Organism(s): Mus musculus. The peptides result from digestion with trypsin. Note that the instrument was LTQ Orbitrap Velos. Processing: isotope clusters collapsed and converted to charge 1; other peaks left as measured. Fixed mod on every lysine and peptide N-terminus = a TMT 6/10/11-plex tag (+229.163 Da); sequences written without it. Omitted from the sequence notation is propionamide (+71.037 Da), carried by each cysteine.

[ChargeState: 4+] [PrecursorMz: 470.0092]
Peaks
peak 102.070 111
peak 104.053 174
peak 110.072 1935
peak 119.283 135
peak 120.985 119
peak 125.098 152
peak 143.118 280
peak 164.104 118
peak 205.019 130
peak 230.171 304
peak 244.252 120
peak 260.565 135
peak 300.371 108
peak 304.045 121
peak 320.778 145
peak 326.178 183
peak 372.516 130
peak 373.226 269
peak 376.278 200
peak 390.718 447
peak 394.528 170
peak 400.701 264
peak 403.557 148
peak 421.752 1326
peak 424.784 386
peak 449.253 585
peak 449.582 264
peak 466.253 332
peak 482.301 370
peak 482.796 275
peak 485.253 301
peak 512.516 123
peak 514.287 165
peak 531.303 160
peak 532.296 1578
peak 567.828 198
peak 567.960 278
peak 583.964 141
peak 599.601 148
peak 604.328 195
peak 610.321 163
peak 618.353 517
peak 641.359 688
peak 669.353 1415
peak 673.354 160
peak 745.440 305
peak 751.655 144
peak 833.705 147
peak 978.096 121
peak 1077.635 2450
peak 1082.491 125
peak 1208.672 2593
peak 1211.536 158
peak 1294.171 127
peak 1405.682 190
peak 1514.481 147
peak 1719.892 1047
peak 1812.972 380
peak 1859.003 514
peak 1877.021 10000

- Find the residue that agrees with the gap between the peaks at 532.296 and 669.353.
  The match is histidine (H): gap 137.057, residue mass 137.059.

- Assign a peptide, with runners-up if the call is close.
  GSGTHMNDKDK
Match confidence: very high, 99%
Runners-up: none in contention

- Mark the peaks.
  M immonium at 104.053, H immonium at 110.072, cleaved tag at 230.171, b5-H2O++ at 326.178, y1+ at 376.278, b6++ at 400.701, y6+++ at 403.557, y3++ at 424.784, y7+++ at 449.253, y4++ at 482.301, b4-H2O+ at 514.287, b4+ at 532.296, a5+ at 641.359, b5+ at 669.353, y5+ at 1077.635, y6+ at 1208.672, precursor+ at 1877.021

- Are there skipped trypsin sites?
  Cleavage did not occur after K9; the total is 1.

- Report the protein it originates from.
  Basigin (Bsg, P18572), residues 371 to 381.

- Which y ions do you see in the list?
  y1, y3, y4, y5, y6 and y7.

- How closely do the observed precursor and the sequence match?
  The calculated m/z equals 470.0093; accordingly, the error equals -0.2 ppm.